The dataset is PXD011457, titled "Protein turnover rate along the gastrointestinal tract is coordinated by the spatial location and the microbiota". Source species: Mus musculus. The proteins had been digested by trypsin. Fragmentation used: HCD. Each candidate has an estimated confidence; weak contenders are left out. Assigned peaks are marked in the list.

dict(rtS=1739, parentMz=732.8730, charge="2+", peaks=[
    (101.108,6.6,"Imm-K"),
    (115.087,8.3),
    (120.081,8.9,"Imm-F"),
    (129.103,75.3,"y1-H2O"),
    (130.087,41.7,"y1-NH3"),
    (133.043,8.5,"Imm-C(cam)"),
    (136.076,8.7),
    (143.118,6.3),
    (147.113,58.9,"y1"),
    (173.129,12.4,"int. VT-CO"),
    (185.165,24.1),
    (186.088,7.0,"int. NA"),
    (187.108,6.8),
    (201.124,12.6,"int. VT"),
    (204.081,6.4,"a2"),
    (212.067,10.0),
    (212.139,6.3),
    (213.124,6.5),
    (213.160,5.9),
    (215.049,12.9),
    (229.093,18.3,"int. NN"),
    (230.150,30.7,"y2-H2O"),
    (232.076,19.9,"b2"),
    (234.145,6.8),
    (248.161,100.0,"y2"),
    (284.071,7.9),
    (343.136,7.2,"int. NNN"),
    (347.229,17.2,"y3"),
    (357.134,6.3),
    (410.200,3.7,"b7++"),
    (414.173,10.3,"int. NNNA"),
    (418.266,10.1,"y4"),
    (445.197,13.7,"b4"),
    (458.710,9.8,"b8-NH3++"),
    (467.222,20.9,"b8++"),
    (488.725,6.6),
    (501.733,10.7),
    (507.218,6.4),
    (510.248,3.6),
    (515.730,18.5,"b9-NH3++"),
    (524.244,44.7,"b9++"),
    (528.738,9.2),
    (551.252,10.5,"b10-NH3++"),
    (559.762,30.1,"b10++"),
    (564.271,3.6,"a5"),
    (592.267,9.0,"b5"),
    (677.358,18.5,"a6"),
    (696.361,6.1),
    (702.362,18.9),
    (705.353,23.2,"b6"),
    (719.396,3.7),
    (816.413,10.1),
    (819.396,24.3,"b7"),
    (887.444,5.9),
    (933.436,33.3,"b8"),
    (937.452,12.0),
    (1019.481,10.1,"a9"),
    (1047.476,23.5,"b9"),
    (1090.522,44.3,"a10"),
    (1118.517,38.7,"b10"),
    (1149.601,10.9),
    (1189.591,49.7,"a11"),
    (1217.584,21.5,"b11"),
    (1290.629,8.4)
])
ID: AC(+57.02)GRFINNNAVTK
Confidence: 99%
Mods: carbamidomethylation on C2
Molecular formula: C61H101N21O19S
Precursor error: +0.8 ppm
Share of listed intensity explained: 80%
Bonds covered: 10 of 12
Species: Mus musculus
Observed mass: 1463.731 Da